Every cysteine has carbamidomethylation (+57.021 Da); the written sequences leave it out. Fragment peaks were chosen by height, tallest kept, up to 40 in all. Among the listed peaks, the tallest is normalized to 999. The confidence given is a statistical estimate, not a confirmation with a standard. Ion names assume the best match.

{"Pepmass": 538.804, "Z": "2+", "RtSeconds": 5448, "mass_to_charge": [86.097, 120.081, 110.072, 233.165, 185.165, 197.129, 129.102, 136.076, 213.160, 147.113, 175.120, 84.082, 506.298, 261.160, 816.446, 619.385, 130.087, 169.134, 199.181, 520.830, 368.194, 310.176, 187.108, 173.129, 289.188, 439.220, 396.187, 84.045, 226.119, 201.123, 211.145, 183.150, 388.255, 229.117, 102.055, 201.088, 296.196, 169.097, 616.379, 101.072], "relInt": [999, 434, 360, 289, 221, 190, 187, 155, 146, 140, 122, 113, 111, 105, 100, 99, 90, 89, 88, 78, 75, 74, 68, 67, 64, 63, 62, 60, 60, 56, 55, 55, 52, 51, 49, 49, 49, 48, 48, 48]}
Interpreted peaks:
- y1, 147.11
- y3, 289.19
- y4, 388.26
- y8, 816.45
- b2, 261.16
- y1-H2O, 129.10
- y1-NH3, 130.09
- y2-NH3, 201.12
- a2, 233.17
- internal AE, 201.09
- internal EV, 229.12
- immonium E-H2O, 84.05
- immonium K-NH3, 84.08
- immonium L/I, 86.10
- immonium E, 102.06
- immonium F, 120.08
Putative IDs:
1. LFAEVEVAAK [0.70]
Measured neutral mass: 1075.593 Da

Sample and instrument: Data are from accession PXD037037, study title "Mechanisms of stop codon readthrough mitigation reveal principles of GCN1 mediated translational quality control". Species listed for the study: Caenorhabditis elegans and Homo sapiens. The digesting enzyme was trypsin. The measurements used Q Exactive HF as the mass spectrometer and HCD for fragmentation.